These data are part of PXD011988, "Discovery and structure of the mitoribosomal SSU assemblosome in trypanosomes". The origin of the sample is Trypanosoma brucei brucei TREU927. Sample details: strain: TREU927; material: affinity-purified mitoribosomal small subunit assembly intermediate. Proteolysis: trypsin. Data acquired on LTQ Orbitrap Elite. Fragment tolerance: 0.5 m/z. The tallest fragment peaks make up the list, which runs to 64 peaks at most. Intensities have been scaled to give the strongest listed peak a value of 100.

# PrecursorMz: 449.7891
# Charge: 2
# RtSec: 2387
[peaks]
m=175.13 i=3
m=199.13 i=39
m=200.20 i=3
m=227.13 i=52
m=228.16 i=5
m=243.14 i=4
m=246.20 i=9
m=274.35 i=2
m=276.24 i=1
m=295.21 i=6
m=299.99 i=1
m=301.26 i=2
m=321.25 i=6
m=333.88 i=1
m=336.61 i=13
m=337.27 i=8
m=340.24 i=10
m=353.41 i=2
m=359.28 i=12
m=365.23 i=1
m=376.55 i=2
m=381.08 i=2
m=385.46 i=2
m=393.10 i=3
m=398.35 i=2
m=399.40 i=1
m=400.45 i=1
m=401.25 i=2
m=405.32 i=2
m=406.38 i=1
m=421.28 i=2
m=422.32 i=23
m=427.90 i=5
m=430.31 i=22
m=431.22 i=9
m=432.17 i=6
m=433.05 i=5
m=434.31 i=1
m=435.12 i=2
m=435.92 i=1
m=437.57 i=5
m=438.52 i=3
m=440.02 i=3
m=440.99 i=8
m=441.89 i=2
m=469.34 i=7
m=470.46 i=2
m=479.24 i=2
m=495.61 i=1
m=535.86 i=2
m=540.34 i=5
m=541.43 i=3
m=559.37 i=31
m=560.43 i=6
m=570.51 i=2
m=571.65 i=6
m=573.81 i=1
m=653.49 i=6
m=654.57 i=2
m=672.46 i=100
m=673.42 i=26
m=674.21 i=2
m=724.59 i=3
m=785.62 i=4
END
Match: LLLEALAR
Conf.: 85%
Also possible: IIIEAIAR 15%
These differ only by I and L, which have the same mass.
PTMs: none; Formula: C41H75N11O11; Precursor error: -1.2 ppm; Share of listed intensity explained: 73%; Bond coverage: 7 of 7; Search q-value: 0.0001; Precursor neutral mass: 897.564 Da; Order taken from the database: none
Peak labels for the first candidate:
ion	m/z
y6	672.46
b2	227.13
a2	199.13
y5	559.37
y6 13C	673.42
y4	430.31
y6 2+	336.61
y3	359.28
b3	340.24
y2	246.20
y4 13C	431.22
precursor-H2O 2+	440.99
b4	469.34
b6	653.49
y5 13C	560.43
b5	540.34
y7	785.62
y1	175.13
b7	724.59
b4 13C	470.46
b6 13C	654.57